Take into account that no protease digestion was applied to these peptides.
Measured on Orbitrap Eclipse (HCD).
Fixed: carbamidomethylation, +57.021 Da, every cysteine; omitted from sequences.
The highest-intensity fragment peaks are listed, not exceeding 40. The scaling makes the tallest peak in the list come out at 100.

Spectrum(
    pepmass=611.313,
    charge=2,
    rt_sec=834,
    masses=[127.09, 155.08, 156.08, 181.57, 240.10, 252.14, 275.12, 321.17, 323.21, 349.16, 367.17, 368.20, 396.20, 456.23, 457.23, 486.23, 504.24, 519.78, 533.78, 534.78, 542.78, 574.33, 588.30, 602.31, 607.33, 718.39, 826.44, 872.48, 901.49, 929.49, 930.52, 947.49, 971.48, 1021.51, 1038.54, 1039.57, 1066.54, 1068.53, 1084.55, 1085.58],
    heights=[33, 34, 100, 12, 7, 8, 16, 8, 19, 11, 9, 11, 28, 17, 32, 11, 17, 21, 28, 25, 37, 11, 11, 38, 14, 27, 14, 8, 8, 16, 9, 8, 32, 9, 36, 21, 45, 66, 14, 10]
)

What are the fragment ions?
  156.08 y1+
  504.24 y5+
  826.44 y8+
  240.10 b2+
  396.20 b3+
  718.39 b6+
  872.48 b8+
  929.49 b9+
  1066.54 b10+
  533.78 b10++
  275.12 y2-H2O+
  602.31 precursor-H2O++
  323.21 PPK internal
  349.16 PGGH internal

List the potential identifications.
(pyro)-QQRPPKPGGHH
Conf.: very strong

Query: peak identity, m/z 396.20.
For m/z 396.20, the assignment is b3+: the first 3 residues (QQR), charge 1+.